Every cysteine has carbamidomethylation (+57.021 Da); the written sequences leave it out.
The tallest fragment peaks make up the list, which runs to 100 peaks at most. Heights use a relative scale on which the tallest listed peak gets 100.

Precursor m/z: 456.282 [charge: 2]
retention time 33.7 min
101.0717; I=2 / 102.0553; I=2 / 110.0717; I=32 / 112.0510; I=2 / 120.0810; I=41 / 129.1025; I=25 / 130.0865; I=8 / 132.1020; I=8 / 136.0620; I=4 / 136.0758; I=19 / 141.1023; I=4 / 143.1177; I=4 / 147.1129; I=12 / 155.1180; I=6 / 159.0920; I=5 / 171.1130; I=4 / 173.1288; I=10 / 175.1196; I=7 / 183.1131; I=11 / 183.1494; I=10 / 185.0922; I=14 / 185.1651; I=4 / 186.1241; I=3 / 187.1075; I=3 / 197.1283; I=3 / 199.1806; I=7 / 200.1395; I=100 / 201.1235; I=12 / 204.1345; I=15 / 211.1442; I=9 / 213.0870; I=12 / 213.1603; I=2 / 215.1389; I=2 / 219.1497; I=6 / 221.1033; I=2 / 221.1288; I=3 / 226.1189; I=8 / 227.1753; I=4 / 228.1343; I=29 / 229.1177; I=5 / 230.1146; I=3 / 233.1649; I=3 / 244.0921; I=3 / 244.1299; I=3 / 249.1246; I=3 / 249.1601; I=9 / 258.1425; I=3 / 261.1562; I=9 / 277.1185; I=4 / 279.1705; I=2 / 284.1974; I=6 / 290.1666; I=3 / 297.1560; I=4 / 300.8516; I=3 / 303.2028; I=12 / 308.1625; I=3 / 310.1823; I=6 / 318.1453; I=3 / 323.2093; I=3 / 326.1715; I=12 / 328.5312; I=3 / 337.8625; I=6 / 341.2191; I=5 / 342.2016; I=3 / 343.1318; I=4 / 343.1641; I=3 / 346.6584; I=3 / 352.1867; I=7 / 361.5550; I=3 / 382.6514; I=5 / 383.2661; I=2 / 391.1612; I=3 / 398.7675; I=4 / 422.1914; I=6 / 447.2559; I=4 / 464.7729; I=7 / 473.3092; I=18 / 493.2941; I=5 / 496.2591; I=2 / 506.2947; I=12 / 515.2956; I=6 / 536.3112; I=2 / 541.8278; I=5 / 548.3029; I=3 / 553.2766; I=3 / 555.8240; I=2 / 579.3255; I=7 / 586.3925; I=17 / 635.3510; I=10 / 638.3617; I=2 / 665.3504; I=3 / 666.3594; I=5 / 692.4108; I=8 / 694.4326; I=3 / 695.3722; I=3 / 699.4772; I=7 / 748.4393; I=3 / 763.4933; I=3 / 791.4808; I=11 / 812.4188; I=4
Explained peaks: 147.1129 [y1]; 204.1345 [y2]; 303.2028 [y3]; 473.3092 [y5]; 586.3925 [y6]; 699.4772 [y7]; 398.7675 [y8++]; 213.0870 [b2]; 326.1715 [b3]; 129.1025 [y1-H2O]; 130.0865 [y1-NH3]; 186.1241 [y2-H2O]; 187.1075 [y2-NH3]; 308.1625 [b3-H2O]; 185.0922 [a2]
First choice: DPLIGIVGK (confidence 99%)
Formula: C42H74N10O12 | Calculated mass: 910.5488 Da | Cleavages seen: 7 of 8 | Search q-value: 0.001 | Source protein: Uncharacterized GTP-binding protein YGR210C (YGR210C, P42942) | Residues: 4-12 | Precursor neutral mass: 910.549 Da | Residues whose order the peaks leave open: G5-I6

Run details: Biological source: Saccharomyces cerevisiae. Sample details: material: affinity-purified protein complexes from cell lysate; medium: YPD rich medium; time: grown to OD600 1.0; extract: anti-FLAG or IgG bead affinity purification, on-bead trypsin digest. The digesting enzyme was trypsin. Data were collected with HCD fragmentation on Q Exactive HF.